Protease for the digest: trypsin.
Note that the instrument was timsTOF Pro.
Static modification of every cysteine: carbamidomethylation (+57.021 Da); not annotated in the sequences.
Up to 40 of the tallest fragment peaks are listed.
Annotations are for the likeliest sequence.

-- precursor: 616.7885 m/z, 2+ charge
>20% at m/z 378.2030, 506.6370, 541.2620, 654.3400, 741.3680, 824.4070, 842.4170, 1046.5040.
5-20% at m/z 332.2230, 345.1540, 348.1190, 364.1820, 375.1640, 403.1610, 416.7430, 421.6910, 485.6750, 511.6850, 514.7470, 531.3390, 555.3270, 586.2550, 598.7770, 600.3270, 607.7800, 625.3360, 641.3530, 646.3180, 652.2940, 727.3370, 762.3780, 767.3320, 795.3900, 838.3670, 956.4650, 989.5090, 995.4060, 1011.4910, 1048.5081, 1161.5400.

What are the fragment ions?
378.2030 is y4, 541.2620 is y5 +Y, 654.3400 is y6 +I, 741.3680 is y7 +S, 842.4170 is y8 +T, 989.5090 is y9 +F, 1046.5040 is y10 +G, 1161.5400 is y11 +D, 824.4070 is y8-H2O, 514.7470 is y10-H2O++, 607.7800 is p-H2O++, 364.1820 is int. SIY

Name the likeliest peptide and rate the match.
ADGFTSIYGSSK [almost certain, 99%]

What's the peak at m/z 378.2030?
That's y4 at m/z 378.2030, in other words the last 4 residues (GSSK), charge 1+.

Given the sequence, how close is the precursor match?
The computed m/z is 616.7933; the error is therefore -7.8 ppm.

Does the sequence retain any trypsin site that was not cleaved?
No missed cleavages.